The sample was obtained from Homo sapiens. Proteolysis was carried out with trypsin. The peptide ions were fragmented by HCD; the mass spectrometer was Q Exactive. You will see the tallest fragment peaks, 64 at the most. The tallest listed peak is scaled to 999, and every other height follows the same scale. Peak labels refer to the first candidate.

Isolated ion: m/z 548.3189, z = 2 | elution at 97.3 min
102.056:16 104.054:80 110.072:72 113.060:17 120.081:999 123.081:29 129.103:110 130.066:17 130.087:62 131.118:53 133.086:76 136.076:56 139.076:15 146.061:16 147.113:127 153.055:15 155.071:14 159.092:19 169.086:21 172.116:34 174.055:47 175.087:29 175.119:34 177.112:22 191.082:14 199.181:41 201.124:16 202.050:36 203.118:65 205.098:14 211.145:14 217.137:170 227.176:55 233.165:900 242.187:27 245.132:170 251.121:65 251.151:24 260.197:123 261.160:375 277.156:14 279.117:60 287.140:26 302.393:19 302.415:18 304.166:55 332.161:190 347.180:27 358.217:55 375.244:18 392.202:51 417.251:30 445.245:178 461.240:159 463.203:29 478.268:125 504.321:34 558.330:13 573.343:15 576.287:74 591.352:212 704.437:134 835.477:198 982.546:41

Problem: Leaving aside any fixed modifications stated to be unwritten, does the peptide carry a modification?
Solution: Affirmative: dioxidation on W6.

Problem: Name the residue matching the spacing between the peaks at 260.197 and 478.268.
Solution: The observed gap, 218.071, agrees with the residue mass of tryptophan (W) with dioxidation, 218.069.

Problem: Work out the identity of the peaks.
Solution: 147.113 is y1+ | 260.197 is y2+ | 478.268 is y3+ | 591.352 is y4+ | 704.437 is y5+ | 835.477 is y6+ | 982.546 is y7+ | 261.160 is b2+ | 392.202 is b3+ | 129.103 is y1-H2O+ | 130.087 is y1-NH3+ | 242.187 is y2-H2O+ | 461.240 is y3-NH3+ | 573.343 is y4-H2O+ | 233.165 is a2+ | 199.181 is int(IL-CO) | 217.137 is int(MI-CO) | 227.176 is int(IL) | 245.132 is int(MI) | 251.121 is int(FM-CO) | 279.117 is int(FM) | 304.166 is int(LW(+31.99)-CO) | 332.161 is int(LW(+31.99)) | 358.217 is int(MIL) | 445.245 is int(ILW(+31.99)) | 558.330 is int(ILW(+31.99)L) | 576.287 is int(MILW(+31.99)) | 104.054 is immonium M | 120.081 is immonium F | 159.092 is immonium W

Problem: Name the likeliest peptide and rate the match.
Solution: LFMILW(+31.99)LK (confidence 0.90)

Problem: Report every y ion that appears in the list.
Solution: y1, y2, y3, y4, y5, y6 and y7.